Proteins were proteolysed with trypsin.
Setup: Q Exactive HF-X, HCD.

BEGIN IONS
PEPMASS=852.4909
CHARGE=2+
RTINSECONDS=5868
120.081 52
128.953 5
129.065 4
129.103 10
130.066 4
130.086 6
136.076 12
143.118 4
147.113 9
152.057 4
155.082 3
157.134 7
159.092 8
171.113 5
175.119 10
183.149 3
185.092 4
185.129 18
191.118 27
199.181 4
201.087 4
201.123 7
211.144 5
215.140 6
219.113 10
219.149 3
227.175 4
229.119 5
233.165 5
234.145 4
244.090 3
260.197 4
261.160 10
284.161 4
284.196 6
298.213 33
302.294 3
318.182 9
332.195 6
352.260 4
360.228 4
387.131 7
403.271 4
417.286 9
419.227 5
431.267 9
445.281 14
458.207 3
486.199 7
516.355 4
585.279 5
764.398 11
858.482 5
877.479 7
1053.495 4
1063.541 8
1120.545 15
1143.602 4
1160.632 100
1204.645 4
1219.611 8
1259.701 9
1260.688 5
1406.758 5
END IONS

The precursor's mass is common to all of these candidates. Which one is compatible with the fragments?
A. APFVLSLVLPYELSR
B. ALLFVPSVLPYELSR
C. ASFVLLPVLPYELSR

B, sequence ALLFVPSVLPYELSR. Matched b and y ions per candidate: 3 for A, 9 for B and 3 for C.

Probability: 99%
Peak identities:
ion	m/z
y1	175.119
y6	764.398
y7	877.479
y10	1160.632
y11	1259.701
y12	1406.758
b2	185.129
b3	298.213
b4	445.281
y10-17	1143.602
a2	157.134
a4	417.286
internal-LP-28	183.149
internal-PS	185.092
internal-LL-28	199.181
internal-LS	201.123
internal-LP	211.144
internal-LL	227.175
internal-LF-28	233.165
internal-LF	261.160
internal-VPS	284.161
internal-LFV	360.228
imm F	120.081
imm Y	136.076